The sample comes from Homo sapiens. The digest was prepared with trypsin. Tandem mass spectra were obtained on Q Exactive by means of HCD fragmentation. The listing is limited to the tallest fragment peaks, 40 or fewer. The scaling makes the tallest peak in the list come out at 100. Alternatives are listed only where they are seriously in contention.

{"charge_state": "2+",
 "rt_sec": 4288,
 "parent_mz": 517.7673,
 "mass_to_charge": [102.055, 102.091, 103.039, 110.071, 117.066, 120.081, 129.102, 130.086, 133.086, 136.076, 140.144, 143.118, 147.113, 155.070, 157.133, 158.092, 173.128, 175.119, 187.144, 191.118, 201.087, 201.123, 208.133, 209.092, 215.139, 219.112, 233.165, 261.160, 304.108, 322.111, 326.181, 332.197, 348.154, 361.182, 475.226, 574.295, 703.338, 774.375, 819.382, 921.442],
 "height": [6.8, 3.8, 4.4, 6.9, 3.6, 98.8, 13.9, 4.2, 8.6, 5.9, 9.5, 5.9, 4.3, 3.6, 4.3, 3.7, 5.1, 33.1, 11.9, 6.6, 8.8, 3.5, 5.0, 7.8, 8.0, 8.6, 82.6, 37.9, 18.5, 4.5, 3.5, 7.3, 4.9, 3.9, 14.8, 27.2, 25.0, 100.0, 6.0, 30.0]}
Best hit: IFAEVNADR
Est. probability: 99%
Formula: C45H71N13O15
Error: +0.8 ppm
Species: Homo sapiens
Cleavage: one end was not made by the enzyme
Explained peaks:
y1	175.119
y3	361.182
y4	475.226
y5	574.295
y6	703.338
y7	774.375
y8	921.442
b2	261.160
b3	332.197
y1-NH3	158.092
a2	233.165
int(FA-CO)	191.118
int(AE)	201.087
int(FA)	219.112
int(FAE)	348.154
Imm-E	102.055
Imm-F	120.081